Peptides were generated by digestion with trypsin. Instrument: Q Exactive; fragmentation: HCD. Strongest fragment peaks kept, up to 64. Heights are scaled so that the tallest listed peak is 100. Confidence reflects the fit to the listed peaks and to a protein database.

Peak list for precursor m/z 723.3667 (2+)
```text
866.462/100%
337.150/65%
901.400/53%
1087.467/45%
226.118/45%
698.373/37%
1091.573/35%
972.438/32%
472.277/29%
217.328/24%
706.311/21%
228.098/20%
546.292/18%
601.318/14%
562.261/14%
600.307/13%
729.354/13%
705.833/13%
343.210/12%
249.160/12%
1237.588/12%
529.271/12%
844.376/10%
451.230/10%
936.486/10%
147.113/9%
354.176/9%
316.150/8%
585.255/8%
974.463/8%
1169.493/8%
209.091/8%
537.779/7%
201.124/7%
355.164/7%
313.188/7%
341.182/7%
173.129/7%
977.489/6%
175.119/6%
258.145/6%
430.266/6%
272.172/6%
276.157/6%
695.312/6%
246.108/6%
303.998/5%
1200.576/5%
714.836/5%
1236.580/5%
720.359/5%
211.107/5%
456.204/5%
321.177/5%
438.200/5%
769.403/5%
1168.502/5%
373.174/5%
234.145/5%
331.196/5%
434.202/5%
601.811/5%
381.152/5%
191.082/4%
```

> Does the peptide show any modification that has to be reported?
None.

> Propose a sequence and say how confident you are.
EPQPQPAPEPVEK 99%

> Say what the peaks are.
866.462: y8, 337.150: b3-18, 226.118: int PQ, 698.373: y6, 1091.573: y10, 472.277: y4, 546.292: y10^2+, 601.318: y5, 562.261: b5-18, 451.230: int PQPQ, 147.113: y1, 354.176: int QPQ, 974.463: b9, 209.091: b2-18, 537.779: y10-17^2+, 355.164: b3, 341.182: y6-17^2+, 977.489: y9-17, 258.145: y2-18, 276.157: y2, 769.403: y7, 434.202: b4-18, 601.811: y11-17^2+

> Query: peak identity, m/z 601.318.
m/z: 601.318 | Ion: y5 | Description: the last 5 residues (EPVEK), charge 1+

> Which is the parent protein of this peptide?
Telomeric repeat-binding factor 2 (TERF2, A0AAA9SI19), residues 338 to 350.

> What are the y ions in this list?
y1, y2, y4, y5, y6, y7, y8 and y10.

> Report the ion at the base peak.
m/z 866.462 is labelled y8, which refers to the last 8 residues (PAPEPVEK), charge 1+.